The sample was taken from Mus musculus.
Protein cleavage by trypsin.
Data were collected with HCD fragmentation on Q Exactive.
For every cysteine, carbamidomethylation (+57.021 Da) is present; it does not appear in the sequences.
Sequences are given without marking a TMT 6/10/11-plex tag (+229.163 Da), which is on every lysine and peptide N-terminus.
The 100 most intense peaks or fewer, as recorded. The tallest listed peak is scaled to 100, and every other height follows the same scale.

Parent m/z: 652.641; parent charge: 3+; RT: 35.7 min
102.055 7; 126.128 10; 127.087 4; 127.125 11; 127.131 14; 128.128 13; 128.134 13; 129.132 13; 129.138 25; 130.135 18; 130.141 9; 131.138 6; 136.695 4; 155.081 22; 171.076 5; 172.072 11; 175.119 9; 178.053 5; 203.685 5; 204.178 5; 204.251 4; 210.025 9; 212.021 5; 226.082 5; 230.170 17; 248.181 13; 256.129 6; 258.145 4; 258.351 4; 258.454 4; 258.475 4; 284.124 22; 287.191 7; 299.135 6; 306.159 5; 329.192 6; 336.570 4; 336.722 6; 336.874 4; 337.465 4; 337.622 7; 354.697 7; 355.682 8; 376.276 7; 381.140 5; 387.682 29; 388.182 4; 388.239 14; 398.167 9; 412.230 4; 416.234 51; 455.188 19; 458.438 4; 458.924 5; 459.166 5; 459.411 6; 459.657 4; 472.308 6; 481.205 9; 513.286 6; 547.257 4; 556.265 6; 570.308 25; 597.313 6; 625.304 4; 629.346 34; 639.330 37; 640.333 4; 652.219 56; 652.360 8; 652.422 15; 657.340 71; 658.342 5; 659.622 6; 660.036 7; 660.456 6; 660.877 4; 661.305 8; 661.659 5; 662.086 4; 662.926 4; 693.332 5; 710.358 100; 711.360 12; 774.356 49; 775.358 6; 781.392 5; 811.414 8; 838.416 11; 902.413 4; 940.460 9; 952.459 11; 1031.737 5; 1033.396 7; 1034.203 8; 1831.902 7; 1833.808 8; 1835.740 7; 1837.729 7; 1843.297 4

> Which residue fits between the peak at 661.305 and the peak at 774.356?
The residue mass of proline (P) with oxidation is 113.048, which matches the gap of 113.051.

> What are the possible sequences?
GEPGSPGENGAP(+15.99)GQM(+15.99)GPR
Estimated confidence: good
Next best: none

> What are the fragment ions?
102.055: Imm-E
126.128: tag reporter
127.125: tag reporter
127.131: tag reporter
128.128: tag reporter
128.134: tag reporter
129.132: tag reporter
129.138: tag reporter
130.135: tag reporter
130.141: tag reporter
131.138: tag reporter
175.119: y1
230.170: cleaved tag
284.124: int EPG
287.191: b1
299.135: int P(+15.99)GQ
329.192: y3
355.682: y7-CH4SO++
387.682: y7++
388.182: y7++ 13C
388.239: a2
398.167: int PGEN
412.230: y4-CH4SO
416.234: b2
455.188: int PGENG
513.286: b3
570.308: b4
597.313: y6-CH4SO
629.346: a5
639.330: b5-H2O
640.333: b5-H2O 13C
657.340: b5
658.342: b5 13C
661.305: y6
710.358: y7-CH4SO
711.360: y7-CH4SO 13C
774.356: y7
775.358: y7 13C
781.392: y8-CH4SO
811.414: b7
838.416: y9-CH4SO
902.413: y9
940.460: b8
952.459: y10-CH4SO

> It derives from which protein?
Collagen alpha-1(I) chain (Col1a1, P11087), residues 276 to 293.

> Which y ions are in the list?
y1, y3, y6, y7 and y9.